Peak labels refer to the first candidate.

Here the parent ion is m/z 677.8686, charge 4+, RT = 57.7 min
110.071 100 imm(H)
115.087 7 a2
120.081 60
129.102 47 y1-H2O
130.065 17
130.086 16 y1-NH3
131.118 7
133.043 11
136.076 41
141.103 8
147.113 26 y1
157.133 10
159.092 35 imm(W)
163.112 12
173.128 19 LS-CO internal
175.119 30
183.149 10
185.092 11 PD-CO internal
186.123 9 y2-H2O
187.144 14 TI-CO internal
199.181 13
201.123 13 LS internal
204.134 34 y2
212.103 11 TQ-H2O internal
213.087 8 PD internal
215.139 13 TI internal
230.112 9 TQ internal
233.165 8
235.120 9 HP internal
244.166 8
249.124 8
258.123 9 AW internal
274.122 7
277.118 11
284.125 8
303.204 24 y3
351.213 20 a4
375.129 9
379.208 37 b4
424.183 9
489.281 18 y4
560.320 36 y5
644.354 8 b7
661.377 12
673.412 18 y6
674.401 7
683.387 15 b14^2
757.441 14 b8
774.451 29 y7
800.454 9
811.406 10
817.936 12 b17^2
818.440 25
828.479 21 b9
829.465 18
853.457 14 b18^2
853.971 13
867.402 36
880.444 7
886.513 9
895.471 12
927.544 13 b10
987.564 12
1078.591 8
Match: AAVHPPALAVLSHTPDGATQTIAWVGK, 0.99
PTMs: none; Monoisotopic mass: 2707.4446 Da; Explained intensity: 59%; Backbone bonds with an ion: 15 of 26; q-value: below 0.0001; From protein: Aminopeptidase like 1 (NPEPL1, A0A5F9DUB9); Taxon: Oryctolagus cuniculus; Residues whose order the peaks leave open: A1-H4, P5-A7, L11-T14, P15-G17, T19-Q20

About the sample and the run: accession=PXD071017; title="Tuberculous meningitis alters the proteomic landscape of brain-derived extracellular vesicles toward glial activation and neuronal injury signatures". The biological source of the sample is Oryctolagus cuniculus. Sample details: material: brain-derived extracellular vesicles. The digestion used trypsin. Which instrument? Orbitrap Exploris 240.